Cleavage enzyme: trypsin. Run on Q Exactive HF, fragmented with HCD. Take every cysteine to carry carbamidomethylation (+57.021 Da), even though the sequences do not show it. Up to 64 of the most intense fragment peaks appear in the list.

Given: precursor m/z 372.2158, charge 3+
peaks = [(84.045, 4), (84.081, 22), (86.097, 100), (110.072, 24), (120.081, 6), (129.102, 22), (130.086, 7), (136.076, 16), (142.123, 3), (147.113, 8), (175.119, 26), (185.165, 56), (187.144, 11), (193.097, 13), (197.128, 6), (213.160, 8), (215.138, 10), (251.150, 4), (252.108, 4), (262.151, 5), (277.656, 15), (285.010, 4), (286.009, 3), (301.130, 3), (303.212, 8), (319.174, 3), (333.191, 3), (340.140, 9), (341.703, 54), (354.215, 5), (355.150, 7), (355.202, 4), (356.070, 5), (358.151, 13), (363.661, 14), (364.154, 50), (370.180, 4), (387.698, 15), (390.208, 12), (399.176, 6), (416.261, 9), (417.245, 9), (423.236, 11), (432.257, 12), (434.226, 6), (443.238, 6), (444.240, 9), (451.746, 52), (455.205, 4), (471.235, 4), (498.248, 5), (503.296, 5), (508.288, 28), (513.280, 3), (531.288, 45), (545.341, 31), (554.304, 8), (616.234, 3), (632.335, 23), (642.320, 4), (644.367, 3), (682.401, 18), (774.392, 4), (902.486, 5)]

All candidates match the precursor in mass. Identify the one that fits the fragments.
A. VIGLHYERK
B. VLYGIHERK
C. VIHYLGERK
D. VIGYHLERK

D

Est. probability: 0.99
Identified fragments:
84.045,Imm-E-H2O
84.081,Imm-K-NH3
86.097,Imm-L/I
110.072,Imm-H
129.102,y1-H2O
130.086,y1-NH3
136.076,Imm-Y
147.113,y1
185.165,a2
213.160,b2
251.150,int HL
301.130,int YH
303.212,y2
333.191,b6-H2O++
341.703,y5++
358.151,int GYH
423.236,y6++
432.257,y3
451.746,y7++
471.235,int IGYH
508.288,y8++
545.341,y4
682.401,y5
902.486,y7